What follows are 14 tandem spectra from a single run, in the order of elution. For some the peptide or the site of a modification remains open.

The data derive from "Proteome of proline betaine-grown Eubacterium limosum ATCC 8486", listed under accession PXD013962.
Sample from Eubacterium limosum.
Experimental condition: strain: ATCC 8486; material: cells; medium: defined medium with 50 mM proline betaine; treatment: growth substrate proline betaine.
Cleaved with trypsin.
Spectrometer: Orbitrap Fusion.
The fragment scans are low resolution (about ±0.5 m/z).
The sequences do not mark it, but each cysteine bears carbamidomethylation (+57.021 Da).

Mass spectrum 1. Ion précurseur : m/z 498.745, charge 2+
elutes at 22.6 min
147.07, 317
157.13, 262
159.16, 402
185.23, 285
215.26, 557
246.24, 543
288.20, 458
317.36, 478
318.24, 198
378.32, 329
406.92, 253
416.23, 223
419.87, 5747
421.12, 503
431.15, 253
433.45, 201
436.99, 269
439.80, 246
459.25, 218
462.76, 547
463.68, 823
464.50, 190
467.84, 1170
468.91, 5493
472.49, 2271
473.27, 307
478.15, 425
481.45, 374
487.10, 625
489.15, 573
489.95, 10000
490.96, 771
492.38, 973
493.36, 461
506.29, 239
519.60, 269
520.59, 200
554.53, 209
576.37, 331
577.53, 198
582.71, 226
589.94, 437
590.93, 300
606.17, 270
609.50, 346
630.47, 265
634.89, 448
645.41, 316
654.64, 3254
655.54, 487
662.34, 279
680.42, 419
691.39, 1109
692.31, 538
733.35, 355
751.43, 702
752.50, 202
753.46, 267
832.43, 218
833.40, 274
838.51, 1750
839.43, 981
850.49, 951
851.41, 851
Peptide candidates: unidentified

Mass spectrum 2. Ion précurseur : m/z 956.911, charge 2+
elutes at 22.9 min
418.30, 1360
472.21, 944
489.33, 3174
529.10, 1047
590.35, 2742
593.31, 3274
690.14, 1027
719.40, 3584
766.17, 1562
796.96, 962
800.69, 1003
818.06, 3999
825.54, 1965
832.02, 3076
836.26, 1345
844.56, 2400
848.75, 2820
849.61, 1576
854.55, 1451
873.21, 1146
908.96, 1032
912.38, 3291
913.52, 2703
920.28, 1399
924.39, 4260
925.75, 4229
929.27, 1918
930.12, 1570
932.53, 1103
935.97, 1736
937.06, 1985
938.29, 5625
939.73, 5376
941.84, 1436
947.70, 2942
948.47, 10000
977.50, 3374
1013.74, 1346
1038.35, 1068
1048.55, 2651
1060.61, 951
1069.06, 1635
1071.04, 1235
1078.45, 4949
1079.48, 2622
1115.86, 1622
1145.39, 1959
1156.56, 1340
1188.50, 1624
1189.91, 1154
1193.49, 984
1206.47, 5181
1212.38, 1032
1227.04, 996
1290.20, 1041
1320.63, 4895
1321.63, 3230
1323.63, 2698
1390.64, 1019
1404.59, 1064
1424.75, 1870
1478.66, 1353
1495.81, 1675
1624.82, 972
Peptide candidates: not identified

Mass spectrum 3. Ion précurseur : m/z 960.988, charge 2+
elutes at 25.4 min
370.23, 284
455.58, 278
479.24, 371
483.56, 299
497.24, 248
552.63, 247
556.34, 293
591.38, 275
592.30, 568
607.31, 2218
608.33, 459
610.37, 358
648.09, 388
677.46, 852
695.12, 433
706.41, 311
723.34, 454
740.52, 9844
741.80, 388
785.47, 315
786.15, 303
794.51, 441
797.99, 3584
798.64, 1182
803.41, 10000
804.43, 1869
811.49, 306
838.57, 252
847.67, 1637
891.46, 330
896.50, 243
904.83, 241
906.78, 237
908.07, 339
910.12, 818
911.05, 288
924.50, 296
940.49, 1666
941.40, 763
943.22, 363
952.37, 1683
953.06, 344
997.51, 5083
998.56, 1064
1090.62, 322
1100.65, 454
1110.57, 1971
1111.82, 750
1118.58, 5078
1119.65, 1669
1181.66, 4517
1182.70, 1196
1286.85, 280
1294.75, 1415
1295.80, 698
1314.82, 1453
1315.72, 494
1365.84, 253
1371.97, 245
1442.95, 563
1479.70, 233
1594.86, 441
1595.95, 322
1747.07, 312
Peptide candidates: not identified

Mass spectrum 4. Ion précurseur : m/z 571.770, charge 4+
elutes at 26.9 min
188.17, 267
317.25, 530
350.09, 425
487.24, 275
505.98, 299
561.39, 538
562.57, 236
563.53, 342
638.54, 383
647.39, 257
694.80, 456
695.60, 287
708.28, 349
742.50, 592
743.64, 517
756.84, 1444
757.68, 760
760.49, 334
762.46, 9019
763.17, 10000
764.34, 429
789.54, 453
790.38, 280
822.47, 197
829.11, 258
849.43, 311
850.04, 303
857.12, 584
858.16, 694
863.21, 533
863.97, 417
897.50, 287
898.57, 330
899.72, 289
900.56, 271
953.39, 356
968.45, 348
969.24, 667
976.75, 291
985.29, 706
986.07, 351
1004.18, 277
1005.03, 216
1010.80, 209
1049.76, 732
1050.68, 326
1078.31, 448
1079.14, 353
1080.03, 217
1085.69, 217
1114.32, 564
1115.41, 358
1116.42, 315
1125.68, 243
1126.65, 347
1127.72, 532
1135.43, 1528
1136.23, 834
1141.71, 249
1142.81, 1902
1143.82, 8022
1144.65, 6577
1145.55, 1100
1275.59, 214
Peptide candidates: no confident match

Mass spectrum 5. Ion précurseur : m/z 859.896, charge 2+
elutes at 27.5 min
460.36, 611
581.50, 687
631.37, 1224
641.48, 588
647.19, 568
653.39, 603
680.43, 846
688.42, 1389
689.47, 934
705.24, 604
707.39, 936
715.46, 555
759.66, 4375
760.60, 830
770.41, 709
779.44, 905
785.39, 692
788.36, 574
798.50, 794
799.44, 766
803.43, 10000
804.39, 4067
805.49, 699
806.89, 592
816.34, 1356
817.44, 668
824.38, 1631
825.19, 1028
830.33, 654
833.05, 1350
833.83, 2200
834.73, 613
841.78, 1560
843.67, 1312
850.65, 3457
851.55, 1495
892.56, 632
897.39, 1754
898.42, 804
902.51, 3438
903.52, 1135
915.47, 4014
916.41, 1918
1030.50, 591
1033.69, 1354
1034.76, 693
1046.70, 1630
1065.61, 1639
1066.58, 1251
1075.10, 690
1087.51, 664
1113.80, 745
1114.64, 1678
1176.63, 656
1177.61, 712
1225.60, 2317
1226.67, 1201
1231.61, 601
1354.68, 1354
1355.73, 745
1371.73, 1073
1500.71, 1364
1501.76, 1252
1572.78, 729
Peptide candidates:
1. WGDENATDEEVIAAAK (60%)
Peak annotations: a4 at 460.36, y8 at 830.33, prec-H2O++ at 850.65, y10 at 1046.70, y12 at 1231.61, b15 at 1572.78

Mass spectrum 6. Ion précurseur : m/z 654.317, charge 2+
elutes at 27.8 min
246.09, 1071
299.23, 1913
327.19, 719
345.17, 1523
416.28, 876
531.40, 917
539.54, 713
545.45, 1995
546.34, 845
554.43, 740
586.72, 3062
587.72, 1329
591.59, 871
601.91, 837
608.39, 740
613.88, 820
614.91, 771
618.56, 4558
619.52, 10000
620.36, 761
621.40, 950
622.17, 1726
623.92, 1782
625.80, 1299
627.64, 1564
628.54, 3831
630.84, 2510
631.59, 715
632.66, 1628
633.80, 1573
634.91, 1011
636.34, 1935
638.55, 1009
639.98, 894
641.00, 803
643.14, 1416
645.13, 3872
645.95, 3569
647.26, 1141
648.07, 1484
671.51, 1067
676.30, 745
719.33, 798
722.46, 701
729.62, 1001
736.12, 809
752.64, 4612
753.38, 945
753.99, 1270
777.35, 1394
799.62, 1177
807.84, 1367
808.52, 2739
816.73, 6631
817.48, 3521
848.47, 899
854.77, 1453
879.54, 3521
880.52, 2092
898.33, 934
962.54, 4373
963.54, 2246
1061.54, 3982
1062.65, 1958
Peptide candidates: no confident match

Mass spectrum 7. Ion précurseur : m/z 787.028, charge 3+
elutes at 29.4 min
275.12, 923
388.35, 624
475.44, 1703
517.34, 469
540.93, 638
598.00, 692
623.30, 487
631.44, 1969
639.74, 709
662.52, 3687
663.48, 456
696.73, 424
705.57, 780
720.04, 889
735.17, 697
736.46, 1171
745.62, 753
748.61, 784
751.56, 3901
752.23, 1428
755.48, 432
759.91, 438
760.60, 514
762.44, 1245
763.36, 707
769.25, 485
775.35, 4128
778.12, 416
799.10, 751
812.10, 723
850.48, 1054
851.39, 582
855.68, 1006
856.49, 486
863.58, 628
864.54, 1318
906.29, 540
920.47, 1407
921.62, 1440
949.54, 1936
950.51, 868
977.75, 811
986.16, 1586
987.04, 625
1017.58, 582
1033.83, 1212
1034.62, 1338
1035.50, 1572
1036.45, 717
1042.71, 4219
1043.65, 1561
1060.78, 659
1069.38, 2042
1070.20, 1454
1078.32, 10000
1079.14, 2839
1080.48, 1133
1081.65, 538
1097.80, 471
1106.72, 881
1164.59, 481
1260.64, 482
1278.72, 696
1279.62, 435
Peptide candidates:
1. HNLEEINVMNEDGTMNELAGK isolated at M+1 (90%)
Modified residues: none
Formula: C96H156N28O37S2
Calculated monoisotopic mass: 2357.0628 Da
Share of listed intensity explained: 64%
Residues whose order the peaks leave open: H1-E5
Peak annotations: y3 at 275.12, y4 at 388.35, b8++ at 475.44, y5 at 517.34, b9++ at 540.93, b10++ at 598.00, b5 at 623.30, y6 at 631.44, b11++ at 662.52, y13++ at 705.57, b12++ at 720.04, b6 at 736.46, b13++ at 748.61, y7 at 762.44, y7 M+1 at 763.36, b14++ at 799.10, y15++ at 812.10, b7 at 850.48, b7 M+1 at 851.39, b15-H2O++ at 855.68, y8 at 863.58, b15++ at 864.54, y9 at 920.47, b16++ at 921.62, b8 at 949.54, b8 M+1 at 950.51, b17++ at 986.16, y10 at 1035.50, y10 M+1 at 1036.45, b18++ at 1042.71, b19++ at 1078.32, b9 at 1080.48, b9 M+1 at 1081.65, b20++ at 1106.72, y11 at 1164.59, y12-H2O at 1260.64, y12 at 1278.72, y12 M+1 at 1279.62

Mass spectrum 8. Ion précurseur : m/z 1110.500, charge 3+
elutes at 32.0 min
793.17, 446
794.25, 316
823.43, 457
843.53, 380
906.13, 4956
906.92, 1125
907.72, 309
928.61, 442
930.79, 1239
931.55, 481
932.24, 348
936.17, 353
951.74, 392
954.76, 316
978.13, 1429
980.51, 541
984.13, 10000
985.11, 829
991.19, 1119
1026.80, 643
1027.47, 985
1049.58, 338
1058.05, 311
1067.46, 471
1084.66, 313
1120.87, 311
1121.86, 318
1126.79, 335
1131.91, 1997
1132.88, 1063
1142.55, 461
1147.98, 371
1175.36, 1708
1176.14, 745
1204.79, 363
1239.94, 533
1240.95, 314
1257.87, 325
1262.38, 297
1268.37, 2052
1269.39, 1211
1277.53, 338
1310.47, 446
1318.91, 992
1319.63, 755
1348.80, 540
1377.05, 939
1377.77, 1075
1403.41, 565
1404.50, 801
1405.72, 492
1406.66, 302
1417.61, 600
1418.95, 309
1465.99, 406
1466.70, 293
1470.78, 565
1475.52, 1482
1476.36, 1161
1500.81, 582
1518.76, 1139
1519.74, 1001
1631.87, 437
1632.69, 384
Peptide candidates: no confident match

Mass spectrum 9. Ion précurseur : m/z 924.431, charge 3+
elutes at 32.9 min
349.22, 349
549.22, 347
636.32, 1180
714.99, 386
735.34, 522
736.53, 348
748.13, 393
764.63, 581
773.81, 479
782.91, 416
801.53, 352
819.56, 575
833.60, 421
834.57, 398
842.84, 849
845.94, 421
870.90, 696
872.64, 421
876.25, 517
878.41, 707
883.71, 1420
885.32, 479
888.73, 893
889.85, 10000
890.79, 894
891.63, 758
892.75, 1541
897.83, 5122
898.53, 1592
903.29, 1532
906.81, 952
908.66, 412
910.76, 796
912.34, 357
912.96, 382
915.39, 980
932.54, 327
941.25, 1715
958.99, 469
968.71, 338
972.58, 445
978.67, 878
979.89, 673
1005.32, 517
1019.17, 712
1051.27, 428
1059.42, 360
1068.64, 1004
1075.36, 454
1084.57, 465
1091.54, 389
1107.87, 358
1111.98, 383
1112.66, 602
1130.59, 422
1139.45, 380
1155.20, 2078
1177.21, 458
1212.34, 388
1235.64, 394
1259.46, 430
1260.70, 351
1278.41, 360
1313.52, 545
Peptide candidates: unknown

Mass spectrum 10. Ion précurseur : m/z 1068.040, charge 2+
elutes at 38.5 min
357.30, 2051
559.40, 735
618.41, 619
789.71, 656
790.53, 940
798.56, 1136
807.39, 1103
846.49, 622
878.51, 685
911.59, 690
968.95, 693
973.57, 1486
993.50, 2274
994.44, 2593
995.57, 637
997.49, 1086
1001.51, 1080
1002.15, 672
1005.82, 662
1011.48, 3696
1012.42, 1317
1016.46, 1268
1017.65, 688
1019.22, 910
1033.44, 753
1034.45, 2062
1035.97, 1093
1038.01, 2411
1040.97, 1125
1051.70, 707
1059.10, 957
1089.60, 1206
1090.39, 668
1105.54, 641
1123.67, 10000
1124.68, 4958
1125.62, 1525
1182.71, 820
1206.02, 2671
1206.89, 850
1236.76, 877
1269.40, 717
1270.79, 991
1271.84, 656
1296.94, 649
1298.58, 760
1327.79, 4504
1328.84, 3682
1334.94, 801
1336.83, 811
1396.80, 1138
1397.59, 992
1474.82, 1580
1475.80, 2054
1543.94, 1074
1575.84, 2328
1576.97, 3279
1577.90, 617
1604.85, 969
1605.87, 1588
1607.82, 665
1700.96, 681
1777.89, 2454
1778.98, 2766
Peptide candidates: not identified

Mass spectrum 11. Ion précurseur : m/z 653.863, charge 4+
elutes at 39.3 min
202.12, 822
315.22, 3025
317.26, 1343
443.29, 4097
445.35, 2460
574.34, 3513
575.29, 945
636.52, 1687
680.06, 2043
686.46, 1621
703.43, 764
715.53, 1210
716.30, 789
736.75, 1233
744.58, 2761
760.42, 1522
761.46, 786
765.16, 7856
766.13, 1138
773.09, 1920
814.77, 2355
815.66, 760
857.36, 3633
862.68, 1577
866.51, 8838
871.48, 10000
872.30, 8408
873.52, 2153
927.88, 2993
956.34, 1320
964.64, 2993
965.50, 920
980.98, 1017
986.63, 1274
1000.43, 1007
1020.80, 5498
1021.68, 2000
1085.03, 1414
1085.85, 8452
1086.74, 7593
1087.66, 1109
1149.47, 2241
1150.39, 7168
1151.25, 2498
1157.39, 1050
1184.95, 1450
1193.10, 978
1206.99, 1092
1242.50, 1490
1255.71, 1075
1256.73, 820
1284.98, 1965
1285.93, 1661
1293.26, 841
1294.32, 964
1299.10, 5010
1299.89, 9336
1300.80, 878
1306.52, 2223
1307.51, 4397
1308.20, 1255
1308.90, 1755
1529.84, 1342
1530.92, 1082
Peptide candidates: unidentified

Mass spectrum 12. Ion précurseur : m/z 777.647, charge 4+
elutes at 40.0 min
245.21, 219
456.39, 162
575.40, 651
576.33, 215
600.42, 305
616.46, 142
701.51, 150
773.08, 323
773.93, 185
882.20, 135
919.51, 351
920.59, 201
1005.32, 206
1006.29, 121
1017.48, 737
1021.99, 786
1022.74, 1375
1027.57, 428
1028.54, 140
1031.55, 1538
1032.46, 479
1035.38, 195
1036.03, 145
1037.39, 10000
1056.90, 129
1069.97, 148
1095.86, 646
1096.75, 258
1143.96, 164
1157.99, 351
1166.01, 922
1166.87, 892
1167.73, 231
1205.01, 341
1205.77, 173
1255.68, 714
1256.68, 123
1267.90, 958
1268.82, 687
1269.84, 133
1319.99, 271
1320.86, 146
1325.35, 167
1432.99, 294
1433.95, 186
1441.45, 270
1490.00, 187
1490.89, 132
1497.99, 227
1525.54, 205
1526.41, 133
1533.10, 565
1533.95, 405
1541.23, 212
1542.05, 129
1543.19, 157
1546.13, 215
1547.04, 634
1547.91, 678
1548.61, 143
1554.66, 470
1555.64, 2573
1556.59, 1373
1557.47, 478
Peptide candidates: no confident match

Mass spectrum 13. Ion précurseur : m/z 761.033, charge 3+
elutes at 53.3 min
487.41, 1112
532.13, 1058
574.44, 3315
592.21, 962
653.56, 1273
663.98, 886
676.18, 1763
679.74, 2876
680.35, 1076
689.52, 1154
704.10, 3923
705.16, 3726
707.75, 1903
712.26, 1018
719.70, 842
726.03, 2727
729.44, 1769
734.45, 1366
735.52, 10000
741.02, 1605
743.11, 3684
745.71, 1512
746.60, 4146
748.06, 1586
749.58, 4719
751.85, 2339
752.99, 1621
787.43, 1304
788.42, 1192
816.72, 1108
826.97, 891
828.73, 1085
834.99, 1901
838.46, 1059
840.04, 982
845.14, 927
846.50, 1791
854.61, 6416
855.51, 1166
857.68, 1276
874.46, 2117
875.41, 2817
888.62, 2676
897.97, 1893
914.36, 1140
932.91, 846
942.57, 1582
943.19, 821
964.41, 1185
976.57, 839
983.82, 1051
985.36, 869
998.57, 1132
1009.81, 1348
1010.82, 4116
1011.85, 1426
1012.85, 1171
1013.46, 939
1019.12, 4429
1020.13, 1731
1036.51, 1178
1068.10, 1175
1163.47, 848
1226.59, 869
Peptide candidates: no peptide assigned

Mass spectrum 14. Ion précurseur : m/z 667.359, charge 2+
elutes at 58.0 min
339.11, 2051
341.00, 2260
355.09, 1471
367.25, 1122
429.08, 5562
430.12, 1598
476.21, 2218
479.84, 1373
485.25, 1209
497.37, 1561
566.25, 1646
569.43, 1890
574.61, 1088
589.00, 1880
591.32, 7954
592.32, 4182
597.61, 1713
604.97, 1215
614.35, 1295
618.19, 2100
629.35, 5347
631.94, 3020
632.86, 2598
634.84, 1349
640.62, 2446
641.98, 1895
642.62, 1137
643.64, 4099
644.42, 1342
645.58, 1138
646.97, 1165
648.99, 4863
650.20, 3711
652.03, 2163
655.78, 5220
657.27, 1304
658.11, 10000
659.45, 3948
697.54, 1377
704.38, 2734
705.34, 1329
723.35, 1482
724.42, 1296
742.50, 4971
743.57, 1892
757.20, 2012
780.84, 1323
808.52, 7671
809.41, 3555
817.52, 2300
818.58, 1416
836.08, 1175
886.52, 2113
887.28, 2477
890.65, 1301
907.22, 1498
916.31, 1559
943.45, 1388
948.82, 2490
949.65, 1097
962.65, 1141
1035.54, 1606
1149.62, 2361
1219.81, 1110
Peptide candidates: unknown